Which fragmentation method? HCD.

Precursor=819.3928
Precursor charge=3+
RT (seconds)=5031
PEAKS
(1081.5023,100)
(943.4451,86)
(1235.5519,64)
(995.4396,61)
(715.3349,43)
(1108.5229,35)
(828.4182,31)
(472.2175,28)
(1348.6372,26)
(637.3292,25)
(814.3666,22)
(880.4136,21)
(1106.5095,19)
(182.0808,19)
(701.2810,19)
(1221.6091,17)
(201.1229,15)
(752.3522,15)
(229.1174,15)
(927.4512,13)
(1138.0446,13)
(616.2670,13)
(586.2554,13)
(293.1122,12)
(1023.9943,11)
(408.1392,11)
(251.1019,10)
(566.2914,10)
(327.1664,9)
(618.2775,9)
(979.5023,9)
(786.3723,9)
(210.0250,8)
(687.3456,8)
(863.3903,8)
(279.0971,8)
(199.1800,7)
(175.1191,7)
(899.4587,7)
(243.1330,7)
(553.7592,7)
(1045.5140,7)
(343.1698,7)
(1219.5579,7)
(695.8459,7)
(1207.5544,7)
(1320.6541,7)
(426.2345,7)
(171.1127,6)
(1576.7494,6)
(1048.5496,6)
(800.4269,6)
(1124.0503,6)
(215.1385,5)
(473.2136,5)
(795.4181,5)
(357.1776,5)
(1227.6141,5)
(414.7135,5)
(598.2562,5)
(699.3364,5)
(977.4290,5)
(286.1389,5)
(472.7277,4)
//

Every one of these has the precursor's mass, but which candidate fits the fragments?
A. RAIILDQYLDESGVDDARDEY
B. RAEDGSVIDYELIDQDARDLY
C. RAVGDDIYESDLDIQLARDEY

B; RAEDGSVIDYELIDQDARDLY.

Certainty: 99%
Fragment matches:
m/z 182.0808: y1
m/z 201.1229: internal ID-CO
m/z 215.1385: internal EL-CO
m/z 229.1174: internal ID
m/z 243.1330: internal EL
m/z 251.1019: internal DY-CO
m/z 279.0971: internal DY
m/z 293.1122: internal YE
m/z 343.1698: internal DAR
m/z 357.1776: internal IDQ
m/z 408.1392: internal DYE
m/z 414.7135: b8²⁺
m/z 472.2175: b4
m/z 553.7592: b10²⁺
m/z 566.2914: y4
m/z 598.2562: b6-H2O
m/z 616.2670: b6
m/z 618.2775: b11²⁺
m/z 637.3292: y5
m/z 687.3456: a7
m/z 715.3349: b7
m/z 752.3522: y6
m/z 800.4269: a8
m/z 828.4182: b8
m/z 863.3903: y7-NH3
m/z 880.4136: y7
m/z 943.4451: b9
m/z 977.4290: y8-H2O
m/z 995.4396: y8
m/z 1023.9943: b18²⁺
m/z 1081.5023: b19²⁺
m/z 1106.5095: b10
m/z 1108.5229: y9
m/z 1138.0446: b20²⁺
m/z 1207.5544: a11
m/z 1221.6091: y10
m/z 1235.5519: b11
m/z 1348.6372: b12
m/z 1576.7494: b14